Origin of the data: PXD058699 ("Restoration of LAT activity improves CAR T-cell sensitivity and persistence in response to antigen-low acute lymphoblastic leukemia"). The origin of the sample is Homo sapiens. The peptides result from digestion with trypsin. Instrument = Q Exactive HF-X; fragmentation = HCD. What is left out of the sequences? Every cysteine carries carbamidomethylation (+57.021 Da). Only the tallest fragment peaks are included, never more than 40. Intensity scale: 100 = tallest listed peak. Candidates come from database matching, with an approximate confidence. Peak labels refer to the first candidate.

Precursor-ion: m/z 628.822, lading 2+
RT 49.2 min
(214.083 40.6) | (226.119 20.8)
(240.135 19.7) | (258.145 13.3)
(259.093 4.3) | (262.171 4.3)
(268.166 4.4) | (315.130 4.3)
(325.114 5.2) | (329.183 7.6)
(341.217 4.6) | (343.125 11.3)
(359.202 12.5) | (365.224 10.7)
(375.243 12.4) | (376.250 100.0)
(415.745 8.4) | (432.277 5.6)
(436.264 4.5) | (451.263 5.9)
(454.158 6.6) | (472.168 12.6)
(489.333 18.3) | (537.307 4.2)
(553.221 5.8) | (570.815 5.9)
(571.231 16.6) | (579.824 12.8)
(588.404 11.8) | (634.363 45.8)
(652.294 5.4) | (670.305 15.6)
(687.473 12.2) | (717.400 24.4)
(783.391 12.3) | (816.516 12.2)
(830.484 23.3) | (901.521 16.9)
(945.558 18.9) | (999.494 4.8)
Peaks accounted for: y6 at 634.363, y7-H3PO4 at 717.400, y8-H3PO4 at 830.484, b3-H2O at 240.135, y9-H3PO4 at 901.521, b3 at 258.145, parent-H3PO4²⁺ at 579.824, y7-H3PO4²⁺ at 359.202, y3 at 365.224, y8-H3PO4²⁺ at 415.745, b4 at 329.183, y9-H3PO4²⁺ at 451.263, y9 at 999.494, y4 at 436.264, y2 at 268.166, y5 at 537.307
Putative peptide: ASVALT[+79.9663]PTAPSR[+6.0201]
How sure: very high
Elemental formula: C44[13C]6H88N15O20P; Matched intensity: 37%; Backbone bonds with an ion: 7 of 11; Taxon: Homo sapiens; Order not fixed by the main ion series: A1-V3, L5-T6, S11-R12